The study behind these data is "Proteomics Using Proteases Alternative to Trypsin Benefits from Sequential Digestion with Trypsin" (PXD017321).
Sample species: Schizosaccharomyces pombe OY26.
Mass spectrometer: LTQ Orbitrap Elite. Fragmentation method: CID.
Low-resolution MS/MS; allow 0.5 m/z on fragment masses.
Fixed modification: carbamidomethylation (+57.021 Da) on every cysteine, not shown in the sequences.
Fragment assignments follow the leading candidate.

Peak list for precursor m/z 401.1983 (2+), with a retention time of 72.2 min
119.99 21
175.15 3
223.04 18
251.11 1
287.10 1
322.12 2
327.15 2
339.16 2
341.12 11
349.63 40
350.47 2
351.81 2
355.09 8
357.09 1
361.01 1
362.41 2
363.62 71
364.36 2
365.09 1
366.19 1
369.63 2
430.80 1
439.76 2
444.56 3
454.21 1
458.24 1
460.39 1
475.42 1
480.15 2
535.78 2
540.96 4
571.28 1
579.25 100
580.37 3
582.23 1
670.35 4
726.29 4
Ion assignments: imm. F (119.99); y2 (223.04); b6-NH3++ or b6-H2O++ (355.09); b6++ (363.62); b4 (480.15); b5 (579.25); b5 isotope (580.37); b6 (726.29)
Peptide: DHLNVFG
Chance of being right: 0.75
Close rivals: HLNDVFG 0.25
More than one sequence is compatible with the scan.
Measured neutral mass: 800.382 Da